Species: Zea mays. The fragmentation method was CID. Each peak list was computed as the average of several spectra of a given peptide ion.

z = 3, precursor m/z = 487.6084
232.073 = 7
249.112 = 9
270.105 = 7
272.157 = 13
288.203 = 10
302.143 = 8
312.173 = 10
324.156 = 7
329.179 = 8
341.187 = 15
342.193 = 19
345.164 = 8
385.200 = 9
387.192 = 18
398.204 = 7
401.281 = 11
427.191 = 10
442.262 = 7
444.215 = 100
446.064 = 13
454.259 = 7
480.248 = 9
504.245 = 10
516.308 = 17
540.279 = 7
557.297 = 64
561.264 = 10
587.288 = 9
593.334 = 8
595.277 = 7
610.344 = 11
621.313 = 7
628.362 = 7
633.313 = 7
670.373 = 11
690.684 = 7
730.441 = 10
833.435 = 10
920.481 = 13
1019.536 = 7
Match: AVSAIVSYLLGPDR
Match probability: 0.99
Modifications: none; Matched intensity: 56%; Order taken from the database: A1-A4, P12-R14
Peak labels:
270.105 → internal-GPD
272.157 → internal-SAI
329.179 → b_4
387.192 → y_3
427.191 → y_4-NH3
442.262 → b_5
444.215 → y_4
540.279 → y_5-NH3
557.297 → y_5
593.334 → y_11-H2O^2
610.344 → b_7-H2O
628.362 → b_7
670.373 → y_6
833.435 → y_7
920.481 → y_8
1019.536 → y_9